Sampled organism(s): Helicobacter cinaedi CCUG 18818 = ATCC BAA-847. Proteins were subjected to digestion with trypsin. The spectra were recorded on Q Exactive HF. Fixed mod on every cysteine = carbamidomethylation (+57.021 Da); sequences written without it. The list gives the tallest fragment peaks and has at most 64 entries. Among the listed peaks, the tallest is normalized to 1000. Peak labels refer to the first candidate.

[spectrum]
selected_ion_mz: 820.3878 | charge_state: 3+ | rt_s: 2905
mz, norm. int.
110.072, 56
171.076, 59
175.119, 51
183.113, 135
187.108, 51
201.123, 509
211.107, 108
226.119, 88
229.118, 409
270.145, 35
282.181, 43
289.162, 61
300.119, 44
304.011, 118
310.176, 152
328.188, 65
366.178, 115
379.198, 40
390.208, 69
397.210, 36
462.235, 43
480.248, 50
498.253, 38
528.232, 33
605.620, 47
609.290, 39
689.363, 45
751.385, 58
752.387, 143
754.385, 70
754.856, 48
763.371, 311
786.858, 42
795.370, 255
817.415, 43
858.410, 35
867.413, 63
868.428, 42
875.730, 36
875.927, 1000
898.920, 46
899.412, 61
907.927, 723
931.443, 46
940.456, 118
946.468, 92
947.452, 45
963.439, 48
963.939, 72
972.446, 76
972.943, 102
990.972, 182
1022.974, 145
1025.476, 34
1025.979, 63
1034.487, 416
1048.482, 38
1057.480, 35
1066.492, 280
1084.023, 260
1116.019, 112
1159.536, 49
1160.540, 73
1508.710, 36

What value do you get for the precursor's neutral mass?
Taking the proton mass 1.00728 off the m/z and then multiplying by 3 gives 2458.142 Da.

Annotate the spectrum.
{"175.119": "y1", "187.108": "internal VS", "201.123": "a2", "211.107": "b2-H2O", "226.119": "internal PQ", "229.118": "b2", "310.176": "b3-H2O", "328.188": "b3", "390.208": "y3", "397.210": "b4-H2O", "498.253": "b5-H2O", "609.290": "y10++", "689.363": "y6", "763.371": "y13-CH4SO++", "786.858": "y13-NH3++", "795.370": "y13++", "817.415": "y7", "875.927": "y15-CH4SO++", "898.920": "y15-H2O++", "899.412": "y15-NH3++", "907.927": "y15++", "946.468": "y8", "963.439": "y16-H2O++", "963.939": "y16-NH3++", "972.446": "y16++", "972.943": "y16++ M+1", "990.972": "y17-CH4SO++", "1022.974": "y17++", "1034.487": "y18-CH4SO++", "1057.480": "y18-H2O++", "1066.492": "y18++", "1084.023": "y19-CH4SO++", "1116.019": "y19++"}

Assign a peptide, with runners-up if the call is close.
EVVSTEPQPQM(+15.99)RDEQGLEQSR, firm

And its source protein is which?
Cell division protein FtsZ (ftsZ, A0AAI8QHS6), residues 326 to 346.